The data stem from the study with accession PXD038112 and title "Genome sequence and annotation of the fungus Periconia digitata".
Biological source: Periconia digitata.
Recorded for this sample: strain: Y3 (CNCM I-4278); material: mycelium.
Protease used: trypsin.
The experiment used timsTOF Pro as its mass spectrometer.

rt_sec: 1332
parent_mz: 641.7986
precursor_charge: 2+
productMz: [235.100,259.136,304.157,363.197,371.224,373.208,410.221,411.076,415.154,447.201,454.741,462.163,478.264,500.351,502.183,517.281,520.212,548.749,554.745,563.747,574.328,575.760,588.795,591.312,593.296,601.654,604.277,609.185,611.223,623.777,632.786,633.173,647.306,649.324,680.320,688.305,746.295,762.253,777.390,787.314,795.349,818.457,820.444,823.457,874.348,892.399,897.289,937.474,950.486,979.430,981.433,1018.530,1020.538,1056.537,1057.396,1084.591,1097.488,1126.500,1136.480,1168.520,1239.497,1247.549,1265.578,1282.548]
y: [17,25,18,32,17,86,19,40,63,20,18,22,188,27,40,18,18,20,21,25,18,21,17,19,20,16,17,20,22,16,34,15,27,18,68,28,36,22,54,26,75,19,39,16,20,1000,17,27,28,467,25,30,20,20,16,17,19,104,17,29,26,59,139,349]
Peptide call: GVFSPDSDPYAK
P(correct): 99%
Mods: none
Molecular formula: C58H83N13O20
Monoisotopic mass: 1281.5877 Da
Precursor mass error: -4.0 ppm
Explained intensity: 54%
Backbone bonds with an ion: 8 of 11
Source protein: NADPH:adrenodoxin oxidoreductase, mitochondrial (PDIGIT_LOCUS4303, A0A9W4XJY7)
Protein positions: 349-360
Residues whose order the peaks leave open: G1-V2, P9-A11
Explained peaks:
y4 478.264
y5 593.296
y6 680.320
y7 795.349
y8 892.399
y9 979.430
y10 1126.500
y10++ 563.747
b11 1136.480
y10-H2O++ 554.745
y11-H2O++ 604.277
b8-H2O 787.314
prec-H2O++ 632.786